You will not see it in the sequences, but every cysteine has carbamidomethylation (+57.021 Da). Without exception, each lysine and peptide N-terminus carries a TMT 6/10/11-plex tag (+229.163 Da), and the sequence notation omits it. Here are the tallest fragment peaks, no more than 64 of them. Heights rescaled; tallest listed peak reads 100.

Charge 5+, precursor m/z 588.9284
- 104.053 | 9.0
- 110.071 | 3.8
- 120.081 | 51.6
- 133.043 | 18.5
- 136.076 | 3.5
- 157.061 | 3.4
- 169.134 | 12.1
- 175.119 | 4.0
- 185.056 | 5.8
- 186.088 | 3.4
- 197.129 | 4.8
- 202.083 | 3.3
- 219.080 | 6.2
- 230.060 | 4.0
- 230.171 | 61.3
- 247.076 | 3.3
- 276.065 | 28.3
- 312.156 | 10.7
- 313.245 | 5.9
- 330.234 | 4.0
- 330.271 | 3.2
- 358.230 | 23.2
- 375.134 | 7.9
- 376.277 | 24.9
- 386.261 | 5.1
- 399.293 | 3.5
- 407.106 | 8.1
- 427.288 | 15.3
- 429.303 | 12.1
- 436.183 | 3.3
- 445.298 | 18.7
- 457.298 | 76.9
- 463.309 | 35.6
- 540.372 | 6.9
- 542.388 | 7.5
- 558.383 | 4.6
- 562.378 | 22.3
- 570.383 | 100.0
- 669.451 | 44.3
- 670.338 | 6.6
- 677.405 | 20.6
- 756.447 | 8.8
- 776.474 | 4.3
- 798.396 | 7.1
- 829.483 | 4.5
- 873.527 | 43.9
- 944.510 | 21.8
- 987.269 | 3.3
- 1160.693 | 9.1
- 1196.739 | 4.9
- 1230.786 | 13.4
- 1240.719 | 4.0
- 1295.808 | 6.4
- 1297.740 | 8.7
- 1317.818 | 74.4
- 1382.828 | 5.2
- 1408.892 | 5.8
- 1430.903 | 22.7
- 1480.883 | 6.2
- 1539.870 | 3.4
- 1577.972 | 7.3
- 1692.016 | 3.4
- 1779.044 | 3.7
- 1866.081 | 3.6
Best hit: GAVLVCDMSSNFLSKPVDVSK
Certainty: firm
Next best: n/a
Mods: only the fixed ones
Monoisotopic mass: 2939.6069 Da
Precursor mass error: -0.4 ppm
Matched intensity: 86%
Bonds covered: 19 of 20
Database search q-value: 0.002
Measured neutral mass: 2939.606 Da
Residues the ladder does not order: G1-A2
Identified fragments: {"104.053": "Imm-M", "120.081": "Imm-F", "133.043": "Imm-C(cam)", "169.134": "int(PV-CO)", "197.129": "int(PV)", "202.083": "int(SN)", "219.080": "int(MS)", "230.171": "whole tag", "247.076": "int(DM)", "276.065": "int(CD)", "312.156": "int(PVD)", "330.234": "a2+", "358.230": "b2+", "375.134": "int(VCD)", "376.277": "y1+", "407.106": "int(CDM)", "429.303": "a3+", "436.183": "int(SSNF)", "445.298": "y2-H2O+", "457.298": "b3+", "463.309": "y2+", "540.372": "int(LSK-H2O)", "542.388": "a4+", "558.383": "int(LSK)", "562.378": "y3+", "570.383": "b4+", "669.451": "b5+", "677.405": "y4+", "776.474": "y5+", "829.483": "b6+", "873.527": "y6+", "944.510": "b7+", "1230.786": "y7+", "1317.818": "y8+", "1430.903": "y9+", "1577.972": "y10+", "1692.016": "y11+", "1779.044": "y12+", "1866.081": "y13+"}

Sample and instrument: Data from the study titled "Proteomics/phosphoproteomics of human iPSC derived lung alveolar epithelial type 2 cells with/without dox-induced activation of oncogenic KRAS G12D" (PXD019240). Origin (species): Homo sapiens. Experimental condition: strain: iPSC line with NKX2-1 GFP and SFTPC tdTomato reporters; material: iPSC-derived alveolar epithelial type 2 cells; genotype: doxycycline-inducible KRAS G12D in AAVS1; extract: whole proteome; tmt mix: doxycycline vs vehicle. The enzyme used for digestion was trypsin. The data come from Q Exactive HF-X. Note that fragments of known charge are reported as if singly charged.